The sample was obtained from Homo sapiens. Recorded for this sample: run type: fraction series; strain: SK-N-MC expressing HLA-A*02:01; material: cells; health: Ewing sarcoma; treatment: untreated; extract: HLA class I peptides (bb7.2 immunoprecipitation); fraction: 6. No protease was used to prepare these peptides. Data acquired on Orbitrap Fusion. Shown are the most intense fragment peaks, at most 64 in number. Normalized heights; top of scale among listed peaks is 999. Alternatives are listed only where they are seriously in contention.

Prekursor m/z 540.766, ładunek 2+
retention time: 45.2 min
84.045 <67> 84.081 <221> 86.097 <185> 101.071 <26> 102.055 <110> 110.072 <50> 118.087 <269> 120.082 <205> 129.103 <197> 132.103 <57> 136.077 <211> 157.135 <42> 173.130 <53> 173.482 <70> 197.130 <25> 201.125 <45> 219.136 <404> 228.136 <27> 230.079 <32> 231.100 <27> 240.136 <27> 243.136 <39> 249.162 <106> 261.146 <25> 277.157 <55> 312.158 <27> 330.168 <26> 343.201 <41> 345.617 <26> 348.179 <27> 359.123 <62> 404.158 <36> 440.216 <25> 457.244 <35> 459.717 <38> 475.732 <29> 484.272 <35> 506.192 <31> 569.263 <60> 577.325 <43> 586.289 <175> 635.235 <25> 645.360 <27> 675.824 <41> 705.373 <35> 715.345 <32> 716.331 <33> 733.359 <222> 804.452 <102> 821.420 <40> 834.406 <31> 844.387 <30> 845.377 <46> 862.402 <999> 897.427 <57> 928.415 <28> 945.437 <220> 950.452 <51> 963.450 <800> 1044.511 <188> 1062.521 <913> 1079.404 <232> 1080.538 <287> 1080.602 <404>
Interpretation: KVDNEFETV (firm, 99%)
PTMs: none
Elemental formula: C47H73N11O18
Share of listed intensity explained: 53%
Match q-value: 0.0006
Observed mass: 1079.517 Da
Order taken from the database: K1-D3
Interpreted peaks: immonium E-H2O (84.05) | immonium K-NH3 (84.08) | immonium E (102.06) | y_1 (118.09) | immonium F (120.08) | y_2-H2O (201.13) | y_2 (219.14) | internal-DN (230.08) | internal-ET (231.10) | y_3-H2O (330.17) | b_3 (343.20) | y_3 (348.18) | internal-DNE (359.12) | b_4-NH3 (440.22) | b_4 (457.24) | internal-DNEF (506.19) | b_5-NH3 (569.26) | b_5 (586.29) | b_6-H2O (715.35) | b_6-NH3 (716.33) | b_6 (733.36) | a_7 (834.41) | b_7-H2O (844.39) | b_7-NH3 (845.38) | b_7 (862.40) | b_8-H2O (945.44) | b_8 (963.45)